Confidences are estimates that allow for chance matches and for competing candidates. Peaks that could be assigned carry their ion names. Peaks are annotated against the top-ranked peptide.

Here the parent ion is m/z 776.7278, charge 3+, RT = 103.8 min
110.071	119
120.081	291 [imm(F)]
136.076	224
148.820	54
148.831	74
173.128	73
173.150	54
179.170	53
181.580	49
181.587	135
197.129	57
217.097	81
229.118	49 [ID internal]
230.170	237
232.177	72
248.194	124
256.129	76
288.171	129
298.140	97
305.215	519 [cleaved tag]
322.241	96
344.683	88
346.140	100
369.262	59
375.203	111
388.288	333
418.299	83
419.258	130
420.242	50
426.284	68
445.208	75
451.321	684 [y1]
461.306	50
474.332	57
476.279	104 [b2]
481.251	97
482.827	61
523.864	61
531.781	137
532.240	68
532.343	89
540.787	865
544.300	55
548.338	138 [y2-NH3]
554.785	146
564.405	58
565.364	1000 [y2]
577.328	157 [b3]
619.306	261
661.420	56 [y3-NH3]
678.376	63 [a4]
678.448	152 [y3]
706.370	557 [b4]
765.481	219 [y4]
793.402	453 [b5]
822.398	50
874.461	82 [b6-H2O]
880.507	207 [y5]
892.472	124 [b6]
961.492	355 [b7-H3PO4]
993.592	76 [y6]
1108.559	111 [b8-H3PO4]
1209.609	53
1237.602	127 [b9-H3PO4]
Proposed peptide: [+304.2071]-GNTESVS[+79.9663]FEIDSINK[+304.2071]
Est. probability: 98%
Mods: a TMTpro tag on the N-terminus, phosphorylation on S7 and a TMTpro tag on K15 | Formula: C85[13C]14H161N20[15N]4O37P | Calculated mass: 2327.1543 Da | Precursor mass error: +3.1 ppm | Bond coverage: 11 of 14 | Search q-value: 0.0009 | Protein: Multidrug resistance-associated protein 1 (PF3D7_0112200, Q9U0N4) | Organism: Plasmodium falciparum | Residues the ladder does not order: G1-N2, S7-E9

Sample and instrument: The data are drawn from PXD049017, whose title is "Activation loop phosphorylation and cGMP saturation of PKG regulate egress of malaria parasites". organism=Plasmodium falciparum 3D7. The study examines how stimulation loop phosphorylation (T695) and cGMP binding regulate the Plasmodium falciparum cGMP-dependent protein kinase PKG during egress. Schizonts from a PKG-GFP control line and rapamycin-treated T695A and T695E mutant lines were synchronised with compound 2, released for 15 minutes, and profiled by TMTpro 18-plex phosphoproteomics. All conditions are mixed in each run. The digest was prepared with trypsin. Measured on Orbitrap Eclipse (HCD).